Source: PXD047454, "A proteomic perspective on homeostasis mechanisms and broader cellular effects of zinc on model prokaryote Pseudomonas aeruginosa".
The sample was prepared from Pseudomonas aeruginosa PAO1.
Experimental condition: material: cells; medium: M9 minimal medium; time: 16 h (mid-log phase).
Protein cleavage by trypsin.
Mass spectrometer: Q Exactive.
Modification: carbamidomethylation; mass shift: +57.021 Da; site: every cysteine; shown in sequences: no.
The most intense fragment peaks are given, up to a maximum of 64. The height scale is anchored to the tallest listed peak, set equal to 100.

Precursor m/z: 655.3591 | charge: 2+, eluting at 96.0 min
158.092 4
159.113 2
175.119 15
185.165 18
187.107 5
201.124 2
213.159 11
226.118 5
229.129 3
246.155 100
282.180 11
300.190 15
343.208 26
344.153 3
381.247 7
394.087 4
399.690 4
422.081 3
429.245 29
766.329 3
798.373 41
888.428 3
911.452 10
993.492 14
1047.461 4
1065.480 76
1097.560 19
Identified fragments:
175.119 → y1+ +R
246.155 → y2+ +A
343.208 → y3+ +P
798.373 → y7+
399.690 → y7++
911.452 → y8+ +L
1097.560 → y10+ +SV
213.159 → b2+ +LV
300.190 → b3+ +S
158.092 → y1-NH3+
229.129 → y2-NH3+
993.492 → y9-NH3+
282.180 → b3-H2O+
381.247 → b4-H2O+
185.165 → a2+
159.113 → internal VS-CO
187.107 → internal VS
Putative peptide: LVSVLPNEDPAR
Posterior probability: 0.99
Theoretical neutral mass: 1308.7038 Da; Error: -0.1 ppm; Share of listed intensity explained: 70%; Cleavages seen: 7 of 11; Source protein: Cytochrome c-type biogenesis protein CycH (cycH, Q9I3M9); Location: 247-258; Organism: Pseudomonas aeruginosa; Measured neutral mass: 1308.704 Da; Stretches of unproven order: L1-V2, P6-D9